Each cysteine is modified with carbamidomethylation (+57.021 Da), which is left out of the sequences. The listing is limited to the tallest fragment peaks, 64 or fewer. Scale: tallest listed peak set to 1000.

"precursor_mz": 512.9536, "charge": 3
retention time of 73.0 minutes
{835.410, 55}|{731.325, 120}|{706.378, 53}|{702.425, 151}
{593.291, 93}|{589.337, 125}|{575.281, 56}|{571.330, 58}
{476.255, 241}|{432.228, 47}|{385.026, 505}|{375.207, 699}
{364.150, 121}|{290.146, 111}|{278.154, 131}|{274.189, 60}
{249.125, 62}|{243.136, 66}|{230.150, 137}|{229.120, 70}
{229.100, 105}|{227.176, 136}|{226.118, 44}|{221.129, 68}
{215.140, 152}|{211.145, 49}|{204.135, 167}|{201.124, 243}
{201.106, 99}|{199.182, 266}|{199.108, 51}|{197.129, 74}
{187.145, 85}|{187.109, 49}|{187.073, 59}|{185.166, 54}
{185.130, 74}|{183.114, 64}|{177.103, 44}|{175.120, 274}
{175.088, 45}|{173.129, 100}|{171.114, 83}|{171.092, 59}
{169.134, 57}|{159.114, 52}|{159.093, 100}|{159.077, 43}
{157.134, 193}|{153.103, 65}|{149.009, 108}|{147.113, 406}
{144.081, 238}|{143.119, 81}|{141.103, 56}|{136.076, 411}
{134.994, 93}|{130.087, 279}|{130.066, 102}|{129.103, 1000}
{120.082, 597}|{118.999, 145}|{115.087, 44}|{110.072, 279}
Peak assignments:
120.082: imm F
129.103: y1-18
130.087: y1-17
147.113: y1
230.150: b2
278.154: y2
364.150: internal TFD
375.207: y3
476.255: y4
571.330: y5-18
575.281: b5-18
589.337: y5
593.291: b5
702.425: y6
706.378: b6
Putative IDs:
- TKTFDLEIITPMK (confidence 0.99)
PTMs: none
Calculated mass: 1535.8269 Da
Explained intensity: 43%
Cleavages seen: 9 of 12
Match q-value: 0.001
Protein: ATP synthase epsilon chain (atpC, Q1Q3G9)
Location: 2-14
Protein's organism: Kuenenia stuttgartiensis
Observed mass: 1535.839 Da

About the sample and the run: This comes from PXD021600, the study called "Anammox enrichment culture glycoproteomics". The study's record names Candidatus Kuenenia stuttgartensis and Candidatus Brocadia sapporoensis. Conditions of this sample: material: enrichment culture biomass. The sample was digested using trypsin. Instrument and fragmentation method: Q Exactive, HCD.